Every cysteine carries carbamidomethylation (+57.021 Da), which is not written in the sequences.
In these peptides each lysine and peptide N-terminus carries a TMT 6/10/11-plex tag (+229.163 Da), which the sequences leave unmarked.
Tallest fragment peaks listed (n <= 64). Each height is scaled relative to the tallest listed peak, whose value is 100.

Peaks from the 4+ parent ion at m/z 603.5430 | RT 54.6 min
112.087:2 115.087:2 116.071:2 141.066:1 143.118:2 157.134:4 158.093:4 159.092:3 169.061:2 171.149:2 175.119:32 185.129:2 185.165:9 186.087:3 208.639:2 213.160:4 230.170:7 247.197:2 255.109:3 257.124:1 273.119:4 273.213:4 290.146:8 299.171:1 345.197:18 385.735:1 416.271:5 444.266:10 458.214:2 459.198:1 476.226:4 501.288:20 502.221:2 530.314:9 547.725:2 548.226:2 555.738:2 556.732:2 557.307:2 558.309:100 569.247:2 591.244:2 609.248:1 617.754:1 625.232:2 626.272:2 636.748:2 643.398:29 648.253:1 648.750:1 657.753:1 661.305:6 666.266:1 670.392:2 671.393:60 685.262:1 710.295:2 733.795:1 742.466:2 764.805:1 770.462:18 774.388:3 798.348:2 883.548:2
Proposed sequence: not identified
Measured neutral mass: 2410.143 Da

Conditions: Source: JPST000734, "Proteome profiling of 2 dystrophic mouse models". Taxonomy: Mus musculus. Conditions of this sample: strain: C57BL/6 background; material: tibialis anterior muscle; health: mixed: healthy and Duchenne muscular dystrophy models; time: 80 weeks of age; multiplexed genotypes: wild type, mdx, mdx52 (3 mice each); fraction: IEF fraction 23. The peptides come from proteins digested with trypsin. Peptides were fragmented with HCD and the spectra were recorded on Q Exactive.